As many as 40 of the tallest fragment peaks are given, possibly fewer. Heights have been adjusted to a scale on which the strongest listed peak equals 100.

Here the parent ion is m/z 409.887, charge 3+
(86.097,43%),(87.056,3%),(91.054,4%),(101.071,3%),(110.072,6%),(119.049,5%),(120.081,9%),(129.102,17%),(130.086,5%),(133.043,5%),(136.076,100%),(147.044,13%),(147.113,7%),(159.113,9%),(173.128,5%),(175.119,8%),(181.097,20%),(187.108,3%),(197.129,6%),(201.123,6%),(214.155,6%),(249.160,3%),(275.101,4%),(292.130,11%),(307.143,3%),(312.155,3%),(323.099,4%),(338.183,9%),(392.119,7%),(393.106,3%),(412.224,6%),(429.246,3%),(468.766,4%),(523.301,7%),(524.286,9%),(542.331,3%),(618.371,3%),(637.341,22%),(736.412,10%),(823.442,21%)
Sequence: YQISVNK[Carbamidomethyl]YR
Confidence: very likely
Formula: C55H86N16O16; Share of listed intensity explained: 67%; Bond coverage: 7 of 8; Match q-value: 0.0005; Precursor neutral mass: 1226.639 Da
Peak identities: 136.08 is immonium Y, 86.10 is immonium L/I, 637.34 is y4, 823.44 is y6, 292.13 is b2, 736.41 is y5, 159.11 is int(SV-CO), 338.18 is y2, 524.29 is y8-NH3++, 175.12 is y1, 523.30 is y3, 201.12 is int(IS), 412.22 is y6++, 173.13 is int(IS-CO), 468.77 is y7++, 275.10 is b2-NH3, 101.07 is immonium Q, 87.06 is immonium N, 187.11 is int(SV)

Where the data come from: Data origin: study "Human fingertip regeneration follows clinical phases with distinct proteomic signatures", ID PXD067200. Sampled organism(s): Homo sapiens. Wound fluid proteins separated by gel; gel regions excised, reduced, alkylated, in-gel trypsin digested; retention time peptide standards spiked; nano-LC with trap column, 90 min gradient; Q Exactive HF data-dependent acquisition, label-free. Conditions of this sample: material: wound fluid; clinical group: fingertip amputation wound; treatment: silicone finger cap. enzyme=trypsin. The mass spectrometer used for acquisition was Q Exactive HF.